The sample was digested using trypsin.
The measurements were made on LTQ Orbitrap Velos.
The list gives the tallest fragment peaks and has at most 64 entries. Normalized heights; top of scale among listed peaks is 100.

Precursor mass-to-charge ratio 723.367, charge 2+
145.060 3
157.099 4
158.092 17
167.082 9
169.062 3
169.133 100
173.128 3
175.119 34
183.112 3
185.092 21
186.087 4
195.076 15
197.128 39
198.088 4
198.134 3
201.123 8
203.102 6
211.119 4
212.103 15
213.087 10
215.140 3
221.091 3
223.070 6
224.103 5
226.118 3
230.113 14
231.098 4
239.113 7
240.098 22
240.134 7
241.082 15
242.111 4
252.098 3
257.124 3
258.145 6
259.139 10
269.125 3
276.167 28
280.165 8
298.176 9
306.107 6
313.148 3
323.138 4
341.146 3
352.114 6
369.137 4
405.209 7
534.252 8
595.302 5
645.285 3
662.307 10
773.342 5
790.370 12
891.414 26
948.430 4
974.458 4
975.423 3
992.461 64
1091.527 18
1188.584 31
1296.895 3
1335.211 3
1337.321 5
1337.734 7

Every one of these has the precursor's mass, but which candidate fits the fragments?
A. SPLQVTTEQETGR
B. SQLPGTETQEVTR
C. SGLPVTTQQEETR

C - SGLPVTTQQEETR. b and y ions that find a matching peak: 3 for A, 2 for B and 12 for C.

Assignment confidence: 0.99
Annotation: 145.060 b2; 158.092 y1-NH3; 169.133 internal PV-CO; 173.128 internal VT-CO; 175.119 y1; 183.112 internal VT-H2O; 185.092 internal TT-H2O; 197.128 internal PV; 201.123 internal VT; 203.102 internal TT; 212.103 internal TQ-H2O; 213.087 internal ET-H2O; 230.113 internal TQ; 231.098 internal ET; 240.134 b3-H2O; 257.124 internal QQ; 258.145 b3; 259.139 y2-NH3; 276.167 y2; 280.165 internal PVT-H2O; 298.176 internal PVT; 405.209 y3; 534.252 y4; 645.285 y5-NH3; 662.307 y5; 773.342 y6-NH3; 790.370 y6; 891.414 y7; 974.458 y8-H2O; 975.423 y8-NH3; 992.461 y8; 1091.527 y9; 1188.584 y10